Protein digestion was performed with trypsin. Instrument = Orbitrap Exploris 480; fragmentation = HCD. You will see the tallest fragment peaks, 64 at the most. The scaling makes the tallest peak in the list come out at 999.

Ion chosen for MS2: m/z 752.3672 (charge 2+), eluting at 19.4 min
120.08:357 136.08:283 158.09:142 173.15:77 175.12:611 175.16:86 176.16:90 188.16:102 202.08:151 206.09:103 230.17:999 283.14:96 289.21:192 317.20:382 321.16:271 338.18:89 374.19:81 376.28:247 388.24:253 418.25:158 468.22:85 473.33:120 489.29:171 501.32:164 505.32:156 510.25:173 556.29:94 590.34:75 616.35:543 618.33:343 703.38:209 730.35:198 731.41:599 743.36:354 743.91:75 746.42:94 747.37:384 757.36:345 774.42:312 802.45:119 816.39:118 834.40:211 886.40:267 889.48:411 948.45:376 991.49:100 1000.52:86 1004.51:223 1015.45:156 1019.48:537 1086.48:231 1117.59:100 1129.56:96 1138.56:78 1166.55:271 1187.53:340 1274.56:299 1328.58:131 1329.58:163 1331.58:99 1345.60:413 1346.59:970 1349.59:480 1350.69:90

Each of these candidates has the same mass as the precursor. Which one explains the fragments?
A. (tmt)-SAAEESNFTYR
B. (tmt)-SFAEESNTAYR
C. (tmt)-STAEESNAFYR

(C)
Matched b and y ion counts: 6 for A, 5 for B and 17 for C.

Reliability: 0.99
Annotation:
  120.08 F immonium
  136.08 Y immonium
  158.09 y1-NH3
  175.12 y1
  230.17 intact tag
  289.21 a1
  317.20 b1
  321.16 y2-NH3
  338.18 y2
  418.25 b2
  468.22 y3-NH3
  489.29 b3
  556.29 y4
  590.34 a4
  618.33 b4
  743.36 parent-H2O++
  747.37 b5
  757.36 y6
  816.39 b6-H2O
  834.40 b6
  886.40 y7
  948.45 b7
  991.49 a8
  1015.45 y8
  1019.48 b8
  1086.48 y9
  1138.56 a9
  1166.55 b9
  1187.53 y10